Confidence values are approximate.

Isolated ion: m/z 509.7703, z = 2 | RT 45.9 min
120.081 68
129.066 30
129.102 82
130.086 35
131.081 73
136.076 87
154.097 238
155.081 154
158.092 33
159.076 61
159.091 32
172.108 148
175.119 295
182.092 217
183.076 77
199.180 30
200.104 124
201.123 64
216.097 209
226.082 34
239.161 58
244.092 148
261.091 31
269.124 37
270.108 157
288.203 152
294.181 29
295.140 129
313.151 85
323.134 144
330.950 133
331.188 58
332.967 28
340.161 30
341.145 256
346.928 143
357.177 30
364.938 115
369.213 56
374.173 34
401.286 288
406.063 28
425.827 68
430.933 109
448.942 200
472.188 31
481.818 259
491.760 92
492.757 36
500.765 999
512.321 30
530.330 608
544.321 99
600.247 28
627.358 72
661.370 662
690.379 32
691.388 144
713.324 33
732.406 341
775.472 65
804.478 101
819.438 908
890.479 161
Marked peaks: 175.119 is y1, 288.203 is y2, 401.286 is y3, 530.330 is y4, 661.370 is y5, 331.188 is y5++, 732.406 is y6, 819.438 is y7, 890.479 is y8, 200.104 is b2, 158.092 is y1-NH3, 512.321 is y4-H2O, 182.092 is b2-H2O, 183.076 is b2-NH3, 269.124 is b3-H2O, 270.108 is b3-NH3, 340.161 is b4-H2O, 341.145 is b4-NH3, 472.188 is b5-NH3, 600.247 is b6-H2O, 713.324 is b7-H2O, 172.108 is a2, 500.765 is parent-H2O++, 131.081 is AS-CO internal, 159.076 is AS internal, 261.091 is ME internal, 374.173 is MEL internal
Interpretation: QASAMELLR
Confidence in the match: confident
Other candidates: none
Modified residues: none; Formula: C42H75N13O14S; Precursor mass error: -1.6 ppm; Intensity explained: 63%; Protein match: Solute carrier family 22 member 6 (SLC22A6, Q4U2R8); Location: 323-331; Species: Homo sapiens

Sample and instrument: This one is from Homo sapiens. Dissociation method: HCD.